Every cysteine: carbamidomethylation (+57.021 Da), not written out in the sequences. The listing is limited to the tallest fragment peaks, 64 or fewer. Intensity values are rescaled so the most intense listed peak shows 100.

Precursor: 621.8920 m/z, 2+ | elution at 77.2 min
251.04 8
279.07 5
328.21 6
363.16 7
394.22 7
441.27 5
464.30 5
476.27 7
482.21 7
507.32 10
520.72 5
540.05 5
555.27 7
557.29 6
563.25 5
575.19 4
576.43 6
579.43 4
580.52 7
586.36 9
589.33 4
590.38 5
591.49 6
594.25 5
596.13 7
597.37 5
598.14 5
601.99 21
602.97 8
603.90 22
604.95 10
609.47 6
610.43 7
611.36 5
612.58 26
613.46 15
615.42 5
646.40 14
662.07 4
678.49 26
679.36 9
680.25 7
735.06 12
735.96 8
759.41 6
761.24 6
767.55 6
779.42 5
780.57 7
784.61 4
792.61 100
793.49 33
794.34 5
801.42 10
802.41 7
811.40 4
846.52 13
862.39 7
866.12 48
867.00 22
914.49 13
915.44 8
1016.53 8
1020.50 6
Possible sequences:
1. LLGLSLGLLSTR, probability 45%
2. ILGLSLGLLSTR, probability 45%
The sequence fits with Ile and with Leu.
Neutral mass: 1241.769 Da
Explained peaks for the first candidate: y6 (646.40) | y8 (846.52) | y10 (1016.53) | y3 (363.16) | y4 (476.27) | y7 (759.41) | b8 (767.55) | b6-H2O (579.43) | y5 (589.33)

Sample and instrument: Peptides were produced with trypsin as the protease. Fragmentation type: CID. Expect fragment mass errors of up to 0.5 m/z.